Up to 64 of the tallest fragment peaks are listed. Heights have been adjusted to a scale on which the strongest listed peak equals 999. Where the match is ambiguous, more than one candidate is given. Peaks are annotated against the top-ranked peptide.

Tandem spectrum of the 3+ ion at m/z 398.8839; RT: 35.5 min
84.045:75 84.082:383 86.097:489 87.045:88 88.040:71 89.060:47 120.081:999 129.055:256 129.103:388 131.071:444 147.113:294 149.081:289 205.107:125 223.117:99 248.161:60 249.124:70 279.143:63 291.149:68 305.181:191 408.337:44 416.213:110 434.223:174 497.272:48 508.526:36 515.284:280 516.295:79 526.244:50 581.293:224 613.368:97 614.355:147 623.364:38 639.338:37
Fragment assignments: 120.081 [immonium F], 86.097 [immonium L/I], 129.103 [y1-H2O], 84.082 [immonium K-NH3], 147.113 [y1], 515.284 [b5], 581.293 [y5], 305.181 [y3], 434.223 [y4], 614.355 [b6], 416.213 [y4-H2O], 84.045 [immonium E-H2O], 88.040 [immonium D], 291.149 [y5 2+], 248.161 [y2], 497.272 [b5-H2O]
Candidate: KAISDVFEGTK (0.99)
Modified residues: none
Molecular formula: C53H87N13O18
Mass error: +0.6 ppm
Cleavages seen: 6 of 10
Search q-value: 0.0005
From protein: 60S ribosomal protein L1, putative (PF3D7_1441200, Q8IL58)
Residues: 11-21
Order not shown by the fragments: K1-D5

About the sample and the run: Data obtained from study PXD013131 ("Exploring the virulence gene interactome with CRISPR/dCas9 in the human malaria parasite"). The sample is from Plasmodium falciparum 3D7. The study identifies proteins associated with var virulence gene regulatory elements in Plasmodium falciparum by targeting a tagged, catalytically inactive Cas9 to var promoters or introns, cross-linking, and immunoprecipitating chromatin for label-free proteomics. A non-targeted dCas9 strain served as background control, with replicate immunoprecipitations per strain. Recorded for this sample: strain: 3D7. Protein cleavage by trypsin. Fragment spectra were generated by HCD and measured on Q Exactive HF-X.